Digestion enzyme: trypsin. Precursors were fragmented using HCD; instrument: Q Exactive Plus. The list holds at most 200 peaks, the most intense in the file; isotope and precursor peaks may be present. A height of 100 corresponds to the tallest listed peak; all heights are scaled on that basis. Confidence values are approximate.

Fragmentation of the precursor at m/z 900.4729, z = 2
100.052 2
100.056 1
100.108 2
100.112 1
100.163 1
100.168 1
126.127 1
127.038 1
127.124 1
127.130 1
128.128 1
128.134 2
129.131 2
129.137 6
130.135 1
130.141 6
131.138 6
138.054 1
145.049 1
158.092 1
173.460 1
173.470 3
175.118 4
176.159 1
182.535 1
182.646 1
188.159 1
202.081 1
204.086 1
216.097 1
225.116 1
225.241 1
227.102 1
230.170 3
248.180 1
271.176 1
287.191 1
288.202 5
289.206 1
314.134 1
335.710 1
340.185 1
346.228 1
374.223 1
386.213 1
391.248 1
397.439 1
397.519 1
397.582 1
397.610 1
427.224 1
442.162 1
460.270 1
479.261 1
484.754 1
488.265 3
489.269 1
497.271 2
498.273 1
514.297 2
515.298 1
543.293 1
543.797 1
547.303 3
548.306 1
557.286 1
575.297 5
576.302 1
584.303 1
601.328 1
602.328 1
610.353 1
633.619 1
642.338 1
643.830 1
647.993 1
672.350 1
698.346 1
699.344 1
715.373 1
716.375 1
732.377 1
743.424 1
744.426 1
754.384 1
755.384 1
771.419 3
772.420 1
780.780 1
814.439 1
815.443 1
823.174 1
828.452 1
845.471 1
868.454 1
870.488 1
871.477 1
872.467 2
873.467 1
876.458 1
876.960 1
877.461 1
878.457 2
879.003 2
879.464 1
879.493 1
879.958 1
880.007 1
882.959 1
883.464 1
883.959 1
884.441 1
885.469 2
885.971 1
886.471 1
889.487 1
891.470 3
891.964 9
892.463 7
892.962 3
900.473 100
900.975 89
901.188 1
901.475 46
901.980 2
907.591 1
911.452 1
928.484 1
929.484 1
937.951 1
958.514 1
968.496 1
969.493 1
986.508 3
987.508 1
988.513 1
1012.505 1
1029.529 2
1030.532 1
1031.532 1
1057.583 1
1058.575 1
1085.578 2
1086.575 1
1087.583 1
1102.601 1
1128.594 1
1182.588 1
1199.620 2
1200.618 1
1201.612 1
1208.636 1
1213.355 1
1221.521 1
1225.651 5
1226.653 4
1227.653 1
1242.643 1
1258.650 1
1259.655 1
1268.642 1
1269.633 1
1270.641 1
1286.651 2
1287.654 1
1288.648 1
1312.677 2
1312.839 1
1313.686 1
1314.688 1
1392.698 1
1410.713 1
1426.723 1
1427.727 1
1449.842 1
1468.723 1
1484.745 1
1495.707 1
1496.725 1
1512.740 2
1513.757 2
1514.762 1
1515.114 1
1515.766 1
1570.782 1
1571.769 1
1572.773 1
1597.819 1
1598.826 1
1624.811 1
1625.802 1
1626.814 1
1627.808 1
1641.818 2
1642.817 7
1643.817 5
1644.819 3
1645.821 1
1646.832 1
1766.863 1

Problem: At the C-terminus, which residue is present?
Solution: Arginine, symbol R.

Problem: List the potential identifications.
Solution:
1. [+229.1629]-GSNSPVTNVNSPEIR (99%)

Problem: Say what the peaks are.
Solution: 126.127 -> reporter, 127.124 -> reporter, 127.130 -> reporter, 128.128 -> reporter, 128.134 -> reporter, 129.131 -> reporter, 129.137 -> reporter, 130.135 -> reporter, 130.141 -> reporter, 131.138 -> reporter, 158.092 -> y1-NH3, 175.118 -> y1, 202.081 -> int. SN, 216.097 -> int. TN, 227.102 -> int. PE, 230.170 -> whole tag, 271.176 -> y2-NH3, 287.191 -> b1, 288.202 -> y2, 289.206 -> y2 iso1, 314.134 -> int. SPE, 340.185 -> int. PEI, 346.228 -> a2, 374.223 -> b2, 460.270 -> a3, 488.265 -> b3, 489.269 -> b3 iso1, 497.271 -> y4-NH3, 498.273 -> y4-NH3 iso1, 514.297 -> y4, 515.298 -> y4 iso1, 547.303 -> a4, 548.306 -> a4 iso1, 557.286 -> b4-H2O, 575.297 -> b4, 576.302 -> b4 iso1, 584.303 -> y5-NH3, 601.328 -> y5, 602.328 -> y5 iso1, 672.350 -> b5, 698.346 -> y6-NH3, 699.344 -> y6-NH3 iso1, 715.373 -> y6, 716.375 -> y6 iso1, 743.424 -> a6, 744.426 -> a6 iso1, 771.419 -> b6, 772.420 -> b6 iso1, 814.439 -> y7, 815.443 -> y7 iso1, 872.467 -> b7, 873.467 -> b7 iso1, 891.470 -> precursor-H2O^2, 891.964 -> precursor-NH3^2, 892.463 -> precursor-NH3^2 iso1, 892.962 -> precursor-NH3^2 iso2, 900.473 -> precursor^2, 900.975 -> precursor^2 iso1, 901.475 -> precursor^2 iso2, 901.980 -> precursor^2 iso3, 911.452 -> y8-NH3, 928.484 -> y8, 929.484 -> y8 iso1, 958.514 -> a8, 968.496 -> b8-H2O, 986.508 -> b8, 987.508 -> b8 iso1, 988.513 -> b8 iso2, 1012.505 -> y9-NH3, 1029.529 -> y9, 1030.532 -> y9 iso1, 1031.532 -> y9 iso2, 1057.583 -> a9, 1085.578 -> b9, 1086.575 -> b9 iso1, 1087.583 -> b9 iso2, 1128.594 -> y10, 1182.588 -> b10-NH3, 1199.620 -> b10, 1200.618 -> b10 iso1, 1201.612 -> b10 iso2, 1225.651 -> y11, 1226.653 -> y11 iso1, 1227.653 -> y11 iso2, 1258.650 -> a11, 1259.655 -> a11 iso1, 1268.642 -> b11-H2O, 1286.651 -> b11, 1287.654 -> b11 iso1, 1288.648 -> b11 iso2, 1312.677 -> y12, 1313.686 -> y12 iso1, 1314.688 -> y12 iso2, 1426.723 -> y13, 1427.727 -> y13 iso1, 1484.745 -> a13, 1495.707 -> b13-NH3, 1496.725 -> y14-NH3, 1512.740 -> b13, 1513.757 -> y14, 1514.762 -> y14 iso1, 1515.766 -> y14 iso2

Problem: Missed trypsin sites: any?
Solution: Missed sites: 0.